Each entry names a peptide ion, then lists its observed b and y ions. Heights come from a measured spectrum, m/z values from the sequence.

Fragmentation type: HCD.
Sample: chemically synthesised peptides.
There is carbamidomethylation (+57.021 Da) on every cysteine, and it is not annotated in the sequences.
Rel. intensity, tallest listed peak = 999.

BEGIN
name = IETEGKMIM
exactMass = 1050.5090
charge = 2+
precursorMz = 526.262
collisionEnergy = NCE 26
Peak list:
mz 150.0583 abund 320 "y1", mz 243.1339 abund 569 "b2", mz 263.1424 abund 79 "y2", mz 344.1816 abund 68 "b3", mz 395.1942 abund 32 "b7++"
mz 405.1984 abund 54 "y7++", mz 473.2242 abund 23 "b4", mz 579.2993 abund 141 "y5", mz 658.3406 abund 42 "b6", mz 789.3811 abund 192 "b7"
mz 809.3896 abund 999 "y7", mz 902.4652 abund 201 "b8", mz 938.4322 abund 229 "y8"
END

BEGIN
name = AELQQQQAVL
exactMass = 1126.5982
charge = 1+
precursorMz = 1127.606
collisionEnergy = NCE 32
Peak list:
mz 201.0870 abund 722 "b2", mz 231.1703 abund 77 "y2", mz 314.1711 abund 603 "b3", mz 430.2660 abund 66 "y4", mz 442.2296 abund 827 "b4"
mz 558.3246 abund 128 "y5", mz 570.2882 abund 999 "b5", mz 686.3832 abund 56 "y6", mz 698.3468 abund 812 "b6", mz 814.4418 abund 39 "y7"
mz 826.4053 abund 581 "b7", mz 897.4424 abund 765 "b8", mz 996.5109 abund 124 "b9"
END

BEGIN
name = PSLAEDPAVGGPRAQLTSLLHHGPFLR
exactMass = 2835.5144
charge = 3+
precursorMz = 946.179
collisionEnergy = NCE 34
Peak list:
mz 175.1190 abund 140 "y1", mz 185.0921 abund 250 "b2", mz 298.1761 abund 155 "b3", mz 363.7059 abund 32 "y6++", mz 369.2133 abund 74 "b4"
mz 432.2354 abund 36 "y7++", mz 498.2558 abund 50 "b5", mz 589.3456 abund 143 "y5", mz 613.2828 abund 110 "b6", mz 726.4045 abund 95 "y6"
mz 863.4635 abund 91 "y7", mz 950.5369 abund 51 "y17++", mz 979.0475 abund 110 "y18++", mz 1028.5818 abund 40 "y19++", mz 1064.1003 abund 33 "y20++"
mz 1112.6267 abund 999 "y21++", mz 1170.1401 abund 103 "y22++", mz 1234.6615 abund 131 "y23++", mz 1270.1801 abund 132 "y24++", mz 1326.7220 abund 50 "y25++"
mz 1370.2380 abund 81 "y26++"
END

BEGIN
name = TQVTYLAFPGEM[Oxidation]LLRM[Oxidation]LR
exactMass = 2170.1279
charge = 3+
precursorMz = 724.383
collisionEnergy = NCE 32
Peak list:
mz 175.1190 abund 76 "y1", mz 230.1135 abund 999 "b2", mz 329.1819 abund 180 "b3", mz 430.2296 abund 62 "b4", mz 482.7752 abund 11 "y7++"
mz 593.2930 abund 10 "b5", mz 624.3336 abund 100 "y10++", mz 697.8678 abund 129 "y11++", mz 706.3770 abund 11 "b6", mz 733.3864 abund 290 "y12++"
mz 789.9283 abund 243 "y13++", mz 871.4600 abund 234 "y14++", mz 921.9839 abund 449 "y15++", mz 971.5181 abund 370 "y16++", mz 1247.6599 abund 8 "y10"
END

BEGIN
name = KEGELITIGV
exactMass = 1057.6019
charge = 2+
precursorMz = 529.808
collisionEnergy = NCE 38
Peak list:
mz 118.0863 abund 549 "y1", mz 175.1077 abund 999 "y2", mz 258.1448 abund 98 "b2", mz 288.1918 abund 124 "y3", mz 315.1663 abund 53 "b3"
mz 335.6921 abund 7 "b6++", mz 386.2160 abund 75 "b7++", mz 389.2395 abund 11 "y4", mz 444.2089 abund 173 "b4", mz 557.2930 abund 666 "b5"
mz 670.3770 abund 469 "b6", mz 771.4247 abund 527 "b7", mz 884.5088 abund 63 "b8", mz 941.5302 abund 32 "b9"
END

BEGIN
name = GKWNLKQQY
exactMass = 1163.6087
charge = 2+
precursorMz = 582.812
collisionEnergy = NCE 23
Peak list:
mz 182.0812 abund 118 "y1", mz 186.1237 abund 797 "b2", mz 310.1397 abund 162 "y2", mz 372.2030 abund 227 "b3", mz 428.2454 abund 58 "b7++"
mz 438.1983 abund 148 "y3", mz 486.2459 abund 62 "b4", mz 490.2534 abund 94 "y7++", mz 492.2747 abund 999 "b8++", mz 554.3009 abund 117 "y8++"
mz 566.2933 abund 454 "y4", mz 599.3300 abund 298 "b5", mz 679.3774 abund 210 "y5", mz 727.4250 abund 258 "b6", mz 793.4203 abund 401 "y6"
mz 855.4835 abund 294 "b7", mz 979.4996 abund 961 "y7", mz 983.5421 abund 62 "b8"
END

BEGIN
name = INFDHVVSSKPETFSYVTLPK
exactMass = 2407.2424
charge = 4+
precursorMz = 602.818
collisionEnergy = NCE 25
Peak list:
mz 147.1128 abund 16 "y1", mz 228.1343 abund 188 "b2", mz 229.6523 abund 4 "y4++", mz 244.1656 abund 220 "y2", mz 279.1865 abund 29 "y5++"
mz 314.1479 abund 19 "b5++", mz 357.2496 abund 32 "y3", mz 360.7182 abund 38 "y6++", mz 363.6821 abund 49 "b6++", mz 375.2027 abund 6 "b3"
mz 404.2342 abund 42 "y7++", mz 413.2163 abund 23 "b7++", mz 458.2973 abund 162 "y4", mz 477.7684 abund 11 "y8++", mz 485.5807 abund 5 "b13+++"
mz 490.2296 abund 6 "b4", mz 500.2484 abund 5 "b9++", mz 534.6035 abund 13 "b14+++", mz 557.3657 abund 136 "y5", mz 563.6141 abund 25 "b15+++"
mz 627.2885 abund 53 "b5", mz 640.3473 abund 60 "y17+++", mz 641.3399 abund 78 "y11++", mz 678.6896 abund 71 "y18+++", mz 684.6740 abund 11 "b18+++"
mz 705.3874 abund 15 "y12++", mz 720.4291 abund 85 "y6", mz 722.3687 abund 41 "b19+++", mz 726.3569 abund 32 "b6", mz 727.7124 abund 589 "y19+++"
mz 727.8674 abund 37 "b13++", mz 748.9034 abund 18 "y13++", mz 754.7195 abund 30 "b20+++", mz 765.7267 abund 999 "y20+++", mz 792.4194 abund 127 "y14++"
mz 801.4016 abund 36 "b14++", mz 807.4611 abund 88 "y7", mz 825.4254 abund 23 "b7", mz 841.9536 abund 112 "y15++", mz 844.9175 abund 49 "b15++"
mz 891.4879 abund 31 "y16++", mz 912.4574 abund 12 "b8", mz 926.4492 abund 38 "b16++", mz 954.5295 abund 16 "y8", mz 960.0173 abund 7 "y17++"
mz 999.4894 abund 9 "b9", mz 1017.5308 abund 20 "y18++", mz 1026.5073 abund 10 "b18++", mz 1055.5771 abund 13 "y9", mz 1281.6725 abund 28 "y11"
END

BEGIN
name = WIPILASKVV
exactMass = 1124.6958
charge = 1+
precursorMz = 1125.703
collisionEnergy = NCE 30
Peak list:
mz 300.1707 abund 460 "b2", mz 345.2496 abund 172 "y3", mz 397.2234 abund 215 "b3", mz 432.2816 abund 157 "y4", mz 503.3188 abund 211 "y5"
mz 510.3075 abund 395 "b4", mz 623.3915 abund 299 "b5", mz 694.4286 abund 516 "b6", mz 826.5397 abund 999 "y8", mz 909.5557 abund 192 "b8"
mz 1008.6241 abund 599 "b9"
END

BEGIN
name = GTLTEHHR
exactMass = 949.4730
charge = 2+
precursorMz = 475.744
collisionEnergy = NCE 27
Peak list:
mz 159.0764 abund 149 "b2", mz 175.1190 abund 333 "y1", mz 272.1605 abund 49 "b3", mz 289.6433 abund 15 "y4++", mz 312.1779 abund 333 "y2"
mz 340.1672 abund 362 "y5++", mz 373.2082 abund 64 "b4", mz 396.7092 abund 687 "y6++", mz 447.2330 abund 225 "y7++", mz 449.2368 abund 446 "y3"
mz 578.2794 abund 451 "y4", mz 639.3097 abund 99 "b6", mz 679.3270 abund 999 "y5", mz 776.3686 abund 114 "b7", mz 792.4111 abund 335 "y6"
END